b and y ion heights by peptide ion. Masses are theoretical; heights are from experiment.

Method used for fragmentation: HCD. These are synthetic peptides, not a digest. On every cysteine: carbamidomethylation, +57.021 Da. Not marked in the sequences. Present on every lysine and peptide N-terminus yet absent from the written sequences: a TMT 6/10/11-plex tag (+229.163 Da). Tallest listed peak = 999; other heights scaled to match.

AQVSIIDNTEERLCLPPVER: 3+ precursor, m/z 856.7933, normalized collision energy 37
175.119	899 = y_1
301.207	370 = b_1
304.162	40 = y_2
429.266	470 = b_2
500.283	60 = y_4
528.334	260 = b_3
570.321	240 = y_9^2+
597.336	649 = y_5
615.366	420 = b_4
634.843	430 = y_10^2+
710.420	220 = y_6
728.450	410 = b_5
749.888	60 = y_12^2+
793.423	170 = b_12^2+
806.909	999 = y_13^2+
841.534	190 = b_6
849.965	50 = b_13^2+
864.423	70 = y_14^2+
870.450	190 = y_7
920.965	70 = y_15^2+
929.980	230 = b_14^2+
956.561	350 = b_7
977.507	50 = y_16^2+
983.534	140 = y_8
986.522	290 = b_15^2+
1021.023	160 = y_17^2+
1070.557	150 = y_18^2+
1134.586	100 = y_19^2+
1171.652	70 = b_9
1197.630	130 = b_19^2+
1300.695	50 = b_10

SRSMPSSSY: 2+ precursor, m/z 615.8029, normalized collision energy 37
182.081	999 = y_1
269.113	672 = y_2
317.202	58 = b_1
346.192	250 = b_4^2+
356.145	77 = y_3
394.718	211 = b_5^2+
438.234	288 = b_6^2+
443.177	19 = y_4
473.303	115 = b_2
481.750	442 = b_7^2+
525.266	538 = b_8^2+
540.230	500 = y_5
560.335	115 = b_3
671.271	58 = y_6
691.376	269 = b_4
875.461	173 = b_6
914.404	77 = y_8
962.493	173 = b_7
1049.525	77 = b_8

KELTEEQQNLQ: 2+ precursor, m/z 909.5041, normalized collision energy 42
147.076	919 = y_1
260.160	310 = y_2
374.203	10 = y_3
530.326	889 = b_5^2+
587.428	430 = b_1
594.847	999 = b_6^2+
658.877	839 = b_7^2+
716.471	410 = b_2
722.906	290 = b_8^2+
779.927	100 = b_9^2+
829.555	220 = b_3
930.602	160 = b_4
1059.645	250 = b_5
1188.688	270 = b_6
1316.746	120 = b_7
1444.805	10 = b_8

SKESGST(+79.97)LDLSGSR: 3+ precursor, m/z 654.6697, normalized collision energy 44
175.119	500 = y_1
262.151	60 = y_2
317.202	130 = b_1
319.172	110 = y_3
337.734	60 = b_2^2+
402.255	140 = b_3^2+
406.204	180 = y_4
445.771	130 = b_4^2+
474.282	160 = b_5^2+
517.798	130 = b_6^2+
519.289	999 = y_5
634.315	110 = y_6
747.400	100 = y_7
890.535	20 = b_4
947.556	20 = b_5

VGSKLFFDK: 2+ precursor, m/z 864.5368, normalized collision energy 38
329.239	150 = b_1
376.276	999 = y_1
386.260	80 = b_2
473.292	40 = b_3
491.303	80 = y_2
638.371	80 = y_3
671.910	30 = y_7^2+
676.903	100 = b_8^2+
700.421	70 = y_8^2+
785.440	80 = y_4
830.550	130 = b_4
898.524	50 = y_5
943.634	90 = b_5
1090.703	70 = b_6
1237.771	20 = b_7
1255.781	30 = y_6
1352.798	170 = b_8
1399.835	70 = y_8

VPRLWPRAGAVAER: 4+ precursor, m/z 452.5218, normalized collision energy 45
175.119	999 = y_1
237.637	10 = y_4^2+
291.700	330 = b_3^2+
304.162	120 = y_2
329.239	939 = b_1
348.242	80 = b_4^2+
375.199	470 = y_3
378.908	50 = b_7^3+
402.587	10 = b_8^3+
415.236	30 = y_8^2+
421.594	50 = b_9^3+
441.282	270 = b_5^2+
445.273	100 = b_10^3+
463.762	350 = y_9^2+
474.267	240 = y_4
478.296	40 = b_11^3+
489.808	50 = b_6^2+
493.616	80 = y_13^3+
544.989	20 = b_13^3+
556.802	130 = y_10^2+
582.393	10 = b_3
602.326	230 = y_6
613.344	120 = y_11^2+
631.888	30 = b_9^2+
667.406	80 = b_10^2+
673.363	270 = y_7
716.941	10 = b_11^2+

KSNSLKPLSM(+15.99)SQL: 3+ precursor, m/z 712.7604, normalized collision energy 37
132.102	50 = y_1
260.160	50 = y_2
294.218	60 = b_1^2+
337.734	50 = b_2^2+
347.193	40 = y_3
394.755	120 = b_3^2+
438.271	180 = b_4^2+
494.813	130 = b_5^2+
587.428	60 = b_1
673.442	999 = b_6^2+
721.969	50 = b_7^2+
778.511	170 = b_8^2+
788.503	40 = b_3
791.397	40 = y_7
822.027	200 = b_9^2+
875.535	60 = b_4
895.544	20 = b_10^2+
988.619	80 = b_5

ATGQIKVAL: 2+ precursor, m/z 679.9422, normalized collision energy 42
132.102	10 = y_1
203.139	30 = y_2
301.207	969 = b_1
302.207	120 = y_3
330.236	10 = y_4^2+
402.255	380 = b_2
459.276	280 = b_3
529.342	989 = b_6^2+
529.842	649 = y_8^2+
578.876	360 = b_7^2+
587.335	999 = b_4
614.395	180 = b_8^2+
659.465	340 = y_4
700.419	420 = b_5
772.549	110 = y_5
957.629	80 = y_7
1058.677	100 = y_8